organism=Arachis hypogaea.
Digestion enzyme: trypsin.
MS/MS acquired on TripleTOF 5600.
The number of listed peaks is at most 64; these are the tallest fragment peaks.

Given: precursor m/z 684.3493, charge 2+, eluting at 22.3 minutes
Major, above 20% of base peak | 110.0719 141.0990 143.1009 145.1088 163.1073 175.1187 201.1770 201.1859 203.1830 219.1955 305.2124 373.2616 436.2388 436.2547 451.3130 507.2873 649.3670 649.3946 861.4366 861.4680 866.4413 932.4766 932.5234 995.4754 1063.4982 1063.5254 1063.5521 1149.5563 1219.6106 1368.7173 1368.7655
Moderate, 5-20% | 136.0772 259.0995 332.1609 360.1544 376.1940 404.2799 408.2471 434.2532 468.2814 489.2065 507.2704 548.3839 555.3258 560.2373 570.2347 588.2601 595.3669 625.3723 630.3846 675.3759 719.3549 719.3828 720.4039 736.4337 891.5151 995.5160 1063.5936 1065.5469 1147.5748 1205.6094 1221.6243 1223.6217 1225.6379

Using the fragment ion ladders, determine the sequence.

The neutral mass calculated from the precursor m/z 684.3493 and charge 2+ is 1366.684 Da.

y fragments, read from the C-terminus, starting with one water and one proton (19.018):
y1 175.1187: +156.1009 = R
y3 373.2616: +198.1429 = maybe V + V
y5 649.3670: +276.1054 = possibly E + F
y7 861.4366: +212.0696 = possibly D + P
y8 932.4766: +71.0400 = A
From the last y ion to the whole peptide (MH+): 435.21 = M with the terminal +304.21

b ladder, read from the N-terminal end, beginning with a proton (1.007):
b1 436.2547: +435.2474 = M with the terminal +304.21
b2 507.2873: +71.0326 = A
b4 719.3828: +212.0955 = possibly D + P
b5 866.4413: +147.0585 = F
b6 995.4754: +129.0341 = E
From the final b ion to the full peptide (MH+, water subtracted): 354.21 = an unresolved gap

Sequence with mass gaps: (itraq8)-MA<212.0955>FE<198.1429>R.

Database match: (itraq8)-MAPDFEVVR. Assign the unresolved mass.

The gap of 212.0955 is PD, calculated 212.080.
The gap of 198.1429 is VV, calculated 198.137.
Total: 1366.722 Da calculated, 1366.684 Da from the precursor.

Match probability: 0.99
Matched peaks: 175.12 = y(1) | 305.21 = whole tag | 360.15 = int PDF | 373.26 = y(3) | 408.25 = a(1) | 436.25 = b(1) | 507.29 = b(2) | 588.26 = int PDFEV | 649.37 = y(5) | 675.38 = precursor-H2O++ | 719.38 = b(4) | 861.44 = y(7) | 866.44 = b(5) | 932.48 = y(8) | 995.48 = b(6)